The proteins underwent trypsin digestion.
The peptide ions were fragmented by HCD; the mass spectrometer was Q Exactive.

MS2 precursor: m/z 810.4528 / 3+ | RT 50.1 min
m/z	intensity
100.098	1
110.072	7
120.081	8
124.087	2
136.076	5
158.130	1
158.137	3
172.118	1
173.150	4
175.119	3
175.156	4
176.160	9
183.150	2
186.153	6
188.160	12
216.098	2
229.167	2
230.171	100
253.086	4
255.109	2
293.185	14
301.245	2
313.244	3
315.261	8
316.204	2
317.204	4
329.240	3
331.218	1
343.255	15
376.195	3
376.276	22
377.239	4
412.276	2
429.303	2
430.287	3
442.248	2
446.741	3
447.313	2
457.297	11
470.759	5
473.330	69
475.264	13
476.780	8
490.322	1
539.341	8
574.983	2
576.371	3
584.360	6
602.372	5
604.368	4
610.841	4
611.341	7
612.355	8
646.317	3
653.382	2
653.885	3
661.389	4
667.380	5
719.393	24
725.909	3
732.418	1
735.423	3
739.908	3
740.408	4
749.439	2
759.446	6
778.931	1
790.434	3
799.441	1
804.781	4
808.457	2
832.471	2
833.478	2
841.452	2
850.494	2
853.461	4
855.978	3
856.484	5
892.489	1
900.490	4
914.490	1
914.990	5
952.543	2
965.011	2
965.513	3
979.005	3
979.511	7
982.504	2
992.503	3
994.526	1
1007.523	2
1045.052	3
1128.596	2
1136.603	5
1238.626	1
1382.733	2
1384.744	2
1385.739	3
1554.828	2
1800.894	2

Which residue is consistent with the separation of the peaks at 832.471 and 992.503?
Gap 160.032: cysteine (C) with carbamidomethylation, residue mass 160.031.

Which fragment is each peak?
* 230.171 = tag ion
* 473.330 = y2
* 719.393 = b4
* 376.276 = y1
* 343.255 = b1
* 457.297 = b2
* 315.261 = a1
* 120.081 = F immonium
* 979.511 = b12^2+i
* 584.360 = y3-H2O
* 856.484 = y10^2+i
* 602.372 = y3
* 604.368 = b3
* 740.408 = b8^2+i
* 804.781 = parent-NH3^3
* 790.434 = b9^2
* 576.371 = a3
* 739.908 = b8^2
* 855.978 = y10^2
* 979.005 = b12^2
* 992.503 = b6
* 749.439 = y4
* 429.303 = a2
* 850.494 = y5
* 832.471 = b5
* 799.441 = y9^2
* 914.490 = b11^2
* 732.418 = y4-NH3

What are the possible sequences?
[TMT6plex]-LNFDLC[Carbamidomethyl]K[TMT6plex]ETTFEPK[TMT6plex]
Probability: 0.99